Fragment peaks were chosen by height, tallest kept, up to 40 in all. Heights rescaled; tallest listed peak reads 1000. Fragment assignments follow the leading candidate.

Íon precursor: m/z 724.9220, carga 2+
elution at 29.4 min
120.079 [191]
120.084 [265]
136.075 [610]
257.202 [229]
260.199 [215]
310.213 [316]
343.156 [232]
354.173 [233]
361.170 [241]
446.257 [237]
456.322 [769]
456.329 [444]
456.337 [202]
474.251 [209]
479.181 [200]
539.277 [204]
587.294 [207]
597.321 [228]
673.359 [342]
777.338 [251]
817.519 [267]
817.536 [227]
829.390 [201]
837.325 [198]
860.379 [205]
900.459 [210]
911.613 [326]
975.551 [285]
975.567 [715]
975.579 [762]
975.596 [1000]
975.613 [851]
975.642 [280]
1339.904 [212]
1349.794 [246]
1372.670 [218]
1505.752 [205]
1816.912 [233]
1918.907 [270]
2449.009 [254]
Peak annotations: 260.199 -> y(2) | 456.322 -> y(4) | 817.519 -> y(7) | 975.579 -> y(9) | 1349.794 -> y(13) | 361.170 -> b(4) | 474.251 -> b(5) | 343.156 -> b(4)-H2O | 975.551 -> b(10)-H2O | 446.257 -> a(5) | 310.213 -> internal-LPV | 120.079 -> Imm-F
Call: VSSSISAFTLPVIK
Certainty: 90%
Runners-up: -
Mods: none
Elemental formula: C67H113N15O20
Precursor error: +0.6 ppm
Explained intensity: 31%
Bond coverage: 6 of 13
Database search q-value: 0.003
Protein match: Transmembrane protein 200A (TMEM200A, Q86VY9)
Position in protein: 281-294
Precursor neutral mass: 1447.829 Da
Order taken from the database: S6-A7, F8-L10, P11-V12, I13-K14

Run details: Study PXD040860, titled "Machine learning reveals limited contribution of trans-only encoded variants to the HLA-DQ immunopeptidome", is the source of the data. Sample organism: Homo sapiens. The peptides were not produced by a protease digestion step. The instrument used was TripleTOF 5600.